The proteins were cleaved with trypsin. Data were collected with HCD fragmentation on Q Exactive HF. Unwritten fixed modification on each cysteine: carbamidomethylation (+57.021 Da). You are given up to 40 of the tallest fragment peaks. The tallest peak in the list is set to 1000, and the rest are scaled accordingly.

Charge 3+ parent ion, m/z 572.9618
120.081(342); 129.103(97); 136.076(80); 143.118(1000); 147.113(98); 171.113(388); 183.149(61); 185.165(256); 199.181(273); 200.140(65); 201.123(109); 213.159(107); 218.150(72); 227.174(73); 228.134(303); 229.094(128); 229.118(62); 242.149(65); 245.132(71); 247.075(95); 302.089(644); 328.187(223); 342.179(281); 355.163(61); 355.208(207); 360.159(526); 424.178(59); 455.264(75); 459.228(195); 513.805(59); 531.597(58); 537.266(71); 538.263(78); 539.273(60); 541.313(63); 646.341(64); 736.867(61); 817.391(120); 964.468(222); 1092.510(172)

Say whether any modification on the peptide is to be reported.
Yes. Modification list: oxidation on M9.

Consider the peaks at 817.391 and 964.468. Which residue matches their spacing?
Measured gap 147.077 versus residue mass 147.068: a match to phenylalanine (F).

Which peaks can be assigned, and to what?
147.11: y(1)
218.15: y(2)
355.21: y(3)
541.31: y(5)
817.39: y(7)
964.47: y(8)
1092.51: y(9)
171.11: b(2)
129.10: y(1)-H2O
200.14: y(2)-H2O
201.12: y(2)-NH3
143.12: a(2)
342.18: int LNN
455.26: int LNNI
120.08: imm F

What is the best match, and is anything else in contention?
AVLNNIQFM[Oxidation]ESVHAK (confidence 99%)

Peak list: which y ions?
y1, y2, y3, y5, y7, y8 and y9.

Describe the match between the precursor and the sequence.
Theory gives m/z 572.9628; the error is then -1.7 ppm.

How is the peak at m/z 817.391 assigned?
The ion y(7) gives the peak at m/z 817.391; it corresponds to the last 7 residues (MESVHAK), charge 1+.

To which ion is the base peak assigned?
The ion a(2) accounts for m/z 143.118: the first 2 residues (AV), charge 1+, minus CO.